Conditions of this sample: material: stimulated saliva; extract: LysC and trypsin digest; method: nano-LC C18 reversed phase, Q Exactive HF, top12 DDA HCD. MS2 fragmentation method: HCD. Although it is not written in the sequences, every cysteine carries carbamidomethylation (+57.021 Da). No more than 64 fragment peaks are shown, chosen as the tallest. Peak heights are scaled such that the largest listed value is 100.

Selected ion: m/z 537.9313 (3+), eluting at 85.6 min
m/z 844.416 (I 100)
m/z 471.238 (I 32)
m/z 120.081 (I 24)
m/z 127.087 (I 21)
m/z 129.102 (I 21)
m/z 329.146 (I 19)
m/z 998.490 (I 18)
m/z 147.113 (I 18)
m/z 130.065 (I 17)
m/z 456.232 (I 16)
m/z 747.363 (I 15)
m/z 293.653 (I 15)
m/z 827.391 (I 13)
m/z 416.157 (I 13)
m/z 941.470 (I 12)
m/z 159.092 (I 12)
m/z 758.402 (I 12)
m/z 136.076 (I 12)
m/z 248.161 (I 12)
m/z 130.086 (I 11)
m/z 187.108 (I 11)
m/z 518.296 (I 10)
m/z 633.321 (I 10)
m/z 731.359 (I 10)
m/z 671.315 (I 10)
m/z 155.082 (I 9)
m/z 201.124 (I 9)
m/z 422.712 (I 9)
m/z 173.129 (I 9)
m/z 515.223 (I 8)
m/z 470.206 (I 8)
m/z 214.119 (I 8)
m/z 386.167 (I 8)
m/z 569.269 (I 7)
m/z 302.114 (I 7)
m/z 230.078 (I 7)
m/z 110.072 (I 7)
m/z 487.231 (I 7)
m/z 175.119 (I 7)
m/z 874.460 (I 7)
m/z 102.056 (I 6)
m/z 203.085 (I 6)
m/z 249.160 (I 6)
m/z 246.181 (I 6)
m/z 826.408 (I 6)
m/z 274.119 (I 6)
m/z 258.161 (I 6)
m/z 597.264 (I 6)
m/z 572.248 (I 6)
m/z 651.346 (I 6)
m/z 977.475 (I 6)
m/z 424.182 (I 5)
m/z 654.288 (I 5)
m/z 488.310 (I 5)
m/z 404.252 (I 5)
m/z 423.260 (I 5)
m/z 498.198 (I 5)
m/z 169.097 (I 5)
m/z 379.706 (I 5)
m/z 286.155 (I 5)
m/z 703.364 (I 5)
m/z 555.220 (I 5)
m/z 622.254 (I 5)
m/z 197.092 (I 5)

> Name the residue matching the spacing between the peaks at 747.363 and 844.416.
Difference 97.053, in line with proline (P) (residue mass 97.053).

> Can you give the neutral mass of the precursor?
Computed: 1610.772 Da. Method: (m/z − 1.00728) × 3.

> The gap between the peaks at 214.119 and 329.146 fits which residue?
The interval measures 115.027 and matches aspartate (D), residue mass 115.027.

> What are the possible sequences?
#1 VNDWVGPPNDNGVTK [near certain]

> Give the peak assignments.
127.087 int. GP-28 | 129.102 y1-18 | 130.086 y1-17 | 147.113 y1 | 155.082 int. GP | 159.092 immonium W | 173.129 int. VT-28 | 197.092 b2-17 | 201.124 int. VT | 214.119 b2 | 230.078 int. ND | 248.161 y2 | 258.161 int. WV-28 | 274.119 int. DW-28 | 286.155 int. WV | 302.114 int. DW | 329.146 b3 | 386.167 int. DNGV | 404.252 y4 | 416.157 int. NDW | 422.712 y8(2+) | 424.182 int. PPND | 471.238 y9(2+) | 487.231 a4 | 498.198 b4-17 | 515.223 b4 | 518.296 y5 | 597.264 b5-17 | 633.321 y6 | 654.288 b6-17 | 671.315 b6 | 747.363 y7 | 826.408 y8-18 | 827.391 y8-17 | 844.416 y8 | 941.470 y9 | 998.490 y10

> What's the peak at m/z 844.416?
That's y8 at m/z 844.416, in other words the last 8 residues (PNDNGVTK), charge 1+.

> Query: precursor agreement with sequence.
The mass error is +2.0 ppm, as the calculated m/z is 537.9302.

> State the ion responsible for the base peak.
That's y8 at m/z 844.416, in other words the last 8 residues (PNDNGVTK), charge 1+.